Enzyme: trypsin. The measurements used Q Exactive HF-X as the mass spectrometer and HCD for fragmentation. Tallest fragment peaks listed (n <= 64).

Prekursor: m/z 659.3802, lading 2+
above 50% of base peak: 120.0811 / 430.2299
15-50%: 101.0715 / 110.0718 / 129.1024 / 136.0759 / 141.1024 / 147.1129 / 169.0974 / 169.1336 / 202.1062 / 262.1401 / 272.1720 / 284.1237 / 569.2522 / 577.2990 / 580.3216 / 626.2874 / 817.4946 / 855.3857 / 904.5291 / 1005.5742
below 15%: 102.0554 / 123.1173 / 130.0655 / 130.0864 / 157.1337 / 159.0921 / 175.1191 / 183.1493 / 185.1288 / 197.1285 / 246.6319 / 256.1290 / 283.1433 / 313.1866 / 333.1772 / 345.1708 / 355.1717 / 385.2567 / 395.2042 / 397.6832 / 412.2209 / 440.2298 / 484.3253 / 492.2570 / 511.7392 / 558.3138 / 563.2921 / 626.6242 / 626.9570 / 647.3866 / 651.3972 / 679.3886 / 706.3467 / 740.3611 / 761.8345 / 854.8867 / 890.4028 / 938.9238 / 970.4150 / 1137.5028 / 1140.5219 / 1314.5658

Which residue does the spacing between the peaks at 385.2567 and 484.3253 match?
The interval measures 99.0686 and matches valine (V), residue mass 99.0684.

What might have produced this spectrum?
IAQTSGLYVRPL
P(correct): 99%
Competing matches: none

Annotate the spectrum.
[(101.0715, "imm(Q)"), (136.0759, "imm(Y)"), (157.1337, "a2"), (185.1288, "b2"), (313.1866, "b3"), (385.2567, "y3"), (484.3253, "y4"), (558.3138, "y10-H2O 2+"), (647.3866, "y5"), (817.4946, "y7"), (904.5291, "y8"), (1005.5742, "y9")]

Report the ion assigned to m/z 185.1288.
The peak at m/z 185.1288 comes from b2, that is, the first 2 residues (IA), charge 1+.